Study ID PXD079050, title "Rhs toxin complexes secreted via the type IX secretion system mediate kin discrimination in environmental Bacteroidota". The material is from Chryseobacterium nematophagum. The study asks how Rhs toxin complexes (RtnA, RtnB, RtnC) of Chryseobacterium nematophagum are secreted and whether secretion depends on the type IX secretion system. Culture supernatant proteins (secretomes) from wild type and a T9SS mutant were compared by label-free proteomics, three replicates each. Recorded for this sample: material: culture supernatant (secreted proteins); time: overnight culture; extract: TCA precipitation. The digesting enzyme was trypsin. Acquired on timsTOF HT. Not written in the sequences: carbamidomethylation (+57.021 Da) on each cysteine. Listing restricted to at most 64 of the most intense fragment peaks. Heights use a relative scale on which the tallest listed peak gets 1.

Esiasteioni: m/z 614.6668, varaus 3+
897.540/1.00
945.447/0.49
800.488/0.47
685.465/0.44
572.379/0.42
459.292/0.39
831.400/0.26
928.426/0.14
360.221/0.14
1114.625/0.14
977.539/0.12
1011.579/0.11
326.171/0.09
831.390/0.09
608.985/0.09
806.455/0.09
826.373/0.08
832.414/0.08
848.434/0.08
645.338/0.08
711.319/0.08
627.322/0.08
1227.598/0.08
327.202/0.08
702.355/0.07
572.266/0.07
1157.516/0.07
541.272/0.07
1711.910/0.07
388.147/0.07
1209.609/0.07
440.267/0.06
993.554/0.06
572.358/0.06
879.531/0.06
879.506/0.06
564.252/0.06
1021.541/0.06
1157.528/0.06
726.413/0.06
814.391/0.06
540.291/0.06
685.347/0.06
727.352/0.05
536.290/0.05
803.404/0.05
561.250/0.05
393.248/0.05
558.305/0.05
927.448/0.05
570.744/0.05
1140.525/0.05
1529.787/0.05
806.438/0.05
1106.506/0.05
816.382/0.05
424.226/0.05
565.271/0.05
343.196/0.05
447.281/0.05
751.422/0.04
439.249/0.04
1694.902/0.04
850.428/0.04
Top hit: MKGLQSGENPDLIVNVK
P(correct): 99%
Modifications: none; Formula: C79H136N22O26S; Monoisotopic mass: 1840.9717 Da; Matched intensity: 71%; Order not shown by the fragments: M1-Q5, N15-V16
Ion assignments: 326.171 is int PDL; 327.202 is int IVN; 343.196 is y3-NH3; 360.221 is y3; 388.147 is int SGEN; 440.267 is y8-H2O 2+; 459.292 is y4; 540.291 is b5-H2O; 541.272 is b5-NH3; 558.305 is b5; 570.744 is b11-NH3 2+; 572.379 is y5; 608.985 is prec-NH3 3+; 627.322 is b6-H2O; 645.338 is b6; 685.347 is b7-NH3; 685.465 is y6; 702.355 is b7; 800.488 is y7; 803.404 is a8; 814.391 is b8-NH3; 831.400 is b8; 848.434 is b16 2+; 879.531 is y8-H2O; 897.540 is y8; 927.448 is b9-H2O; 928.426 is b9-NH3; 945.447 is b9; 993.554 is y9-H2O; 1011.579 is y9; 1157.528 is b11